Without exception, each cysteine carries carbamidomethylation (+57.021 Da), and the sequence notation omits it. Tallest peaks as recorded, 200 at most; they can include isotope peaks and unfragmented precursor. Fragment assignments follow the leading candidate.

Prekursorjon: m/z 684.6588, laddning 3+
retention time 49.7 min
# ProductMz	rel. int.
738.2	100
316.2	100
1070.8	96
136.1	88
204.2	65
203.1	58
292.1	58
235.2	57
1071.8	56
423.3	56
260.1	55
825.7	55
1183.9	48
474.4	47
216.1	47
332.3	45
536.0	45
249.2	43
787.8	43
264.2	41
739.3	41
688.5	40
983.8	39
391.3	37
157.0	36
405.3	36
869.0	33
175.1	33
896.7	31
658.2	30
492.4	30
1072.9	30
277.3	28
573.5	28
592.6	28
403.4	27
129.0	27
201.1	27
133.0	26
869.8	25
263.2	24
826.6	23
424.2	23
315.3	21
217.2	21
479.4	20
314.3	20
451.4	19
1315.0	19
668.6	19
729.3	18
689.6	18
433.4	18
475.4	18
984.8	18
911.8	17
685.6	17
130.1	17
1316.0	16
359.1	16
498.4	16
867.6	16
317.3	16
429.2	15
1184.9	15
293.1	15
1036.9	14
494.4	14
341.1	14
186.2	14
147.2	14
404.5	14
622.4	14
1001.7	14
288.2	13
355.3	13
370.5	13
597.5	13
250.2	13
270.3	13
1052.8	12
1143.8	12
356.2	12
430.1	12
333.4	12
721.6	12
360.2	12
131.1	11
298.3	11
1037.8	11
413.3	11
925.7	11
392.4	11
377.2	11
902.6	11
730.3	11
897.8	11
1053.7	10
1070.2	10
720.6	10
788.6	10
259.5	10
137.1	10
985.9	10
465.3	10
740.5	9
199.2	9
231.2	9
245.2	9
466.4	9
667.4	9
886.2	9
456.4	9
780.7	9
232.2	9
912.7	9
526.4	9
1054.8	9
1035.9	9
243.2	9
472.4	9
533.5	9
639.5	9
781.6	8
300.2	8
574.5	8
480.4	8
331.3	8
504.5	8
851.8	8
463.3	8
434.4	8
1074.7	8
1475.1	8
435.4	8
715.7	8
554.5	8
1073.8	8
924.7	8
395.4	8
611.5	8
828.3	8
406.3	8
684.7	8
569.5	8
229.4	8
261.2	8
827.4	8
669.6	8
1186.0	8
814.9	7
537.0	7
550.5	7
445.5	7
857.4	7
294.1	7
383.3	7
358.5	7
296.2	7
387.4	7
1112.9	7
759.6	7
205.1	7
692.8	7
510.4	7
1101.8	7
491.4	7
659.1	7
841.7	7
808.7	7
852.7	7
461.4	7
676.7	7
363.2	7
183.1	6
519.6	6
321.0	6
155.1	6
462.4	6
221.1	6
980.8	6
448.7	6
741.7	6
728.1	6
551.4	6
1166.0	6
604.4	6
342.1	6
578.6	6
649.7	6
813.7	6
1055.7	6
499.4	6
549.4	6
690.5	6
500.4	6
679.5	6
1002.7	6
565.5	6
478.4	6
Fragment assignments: 738.2: y14++, 316.2: b3, 1070.8: y11, 136.1: imm. Y, 204.2: y2, 203.1: b2, 1071.8: y11 M+1, 825.7: b15++ or y8, 1183.9: y12, 474.4: y5, 332.3: y3, 536.0: y11++, 787.8: y15++, 688.5: y7, 869.0: y16++, 175.1: a2, 896.7: y9, 658.2: y13++, 492.4: y10++, 573.5: y6, 592.6: y12++, 403.4: y4, 479.4: b4, 314.3: y3-H2O, 689.6: y7 M+1, 475.4: y5 M+1, 1184.9: y12 M+1, 147.2: y1, 288.2: a3, 298.3: b3-H2O, 897.8: y9 M+1, 740.5: b13++, 456.4: y5-H2O, 574.5: y6 M+1, 480.4: b4 M+1, 461.4: b4-H2O, 578.6: b5
Top candidate: SDIYVCMISSAHN[+0.9840]VAAQGK (firm, 98%)
Mods: deamidation on N13; Precursor error: +4.6 ppm; Intensity explained: 38%; Backbone bonds with an ion: 16 of 18; Neutral mass: 2050.955 Da; Residues whose order the peaks leave open: S1-D2, A11-H12

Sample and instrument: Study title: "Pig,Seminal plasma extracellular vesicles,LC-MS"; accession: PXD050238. The sample derives from Sus scrofa domesticus. Experimental condition: strain: Yorkshire; material: seminal plasma extracellular vesicles; extract: ultracentrifugation-isolated vesicles, urea lysis, FASP trypsin digest. Protease for the digest: trypsin. Instrument = Orbitrap Fusion; fragmentation = HCD. Fragment masses are of low resolution, good to about 0.5 m/z.